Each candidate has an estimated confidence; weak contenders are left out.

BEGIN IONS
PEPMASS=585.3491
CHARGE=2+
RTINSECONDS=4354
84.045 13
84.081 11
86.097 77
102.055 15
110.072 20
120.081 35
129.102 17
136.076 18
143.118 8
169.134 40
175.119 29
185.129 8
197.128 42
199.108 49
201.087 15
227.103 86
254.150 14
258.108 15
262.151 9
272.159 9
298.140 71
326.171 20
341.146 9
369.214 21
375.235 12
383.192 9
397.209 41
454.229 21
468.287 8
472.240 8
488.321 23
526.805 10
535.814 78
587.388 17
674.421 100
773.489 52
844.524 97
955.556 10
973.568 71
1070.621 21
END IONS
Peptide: VPEAVSVLLSR
Estimated probability: 99%
PTMs: none | Calculated mass: 1168.6816 Da | Error: +1.8 ppm | Matched intensity: 83% | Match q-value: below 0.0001 | Source protein: Conserved domain protein (MXAN_3291, Q1D783) | Protein positions: 45-55 | Species: Myxococcus xanthus | Measured neutral mass: 1168.684 Da | Order not shown by the fragments: none
Assignments:
84.045,imm. E-H2O
86.097,imm. L/I
102.055,imm. E
169.134,a2
175.119,y1
197.128,b2
199.108,internal PE-CO
201.087,internal EA
227.103,internal PE
262.151,y2
298.140,internal PEA
326.171,b3
369.214,a4
375.235,y3
397.209,b4
488.321,y4
526.805,y10-H2O 2+
535.814,y10 2+
587.388,y5
674.421,y6
773.489,y7
844.524,y8
955.556,y9-H2O
973.568,y9
1070.621,y10

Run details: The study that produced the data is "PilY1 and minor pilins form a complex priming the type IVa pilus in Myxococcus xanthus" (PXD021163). The analysed material came from Myxococcus xanthus DK 1622. Sample details: strain: DK1622 derivative. Cleaved with trypsin. What were the spectra measured on? Q Exactive.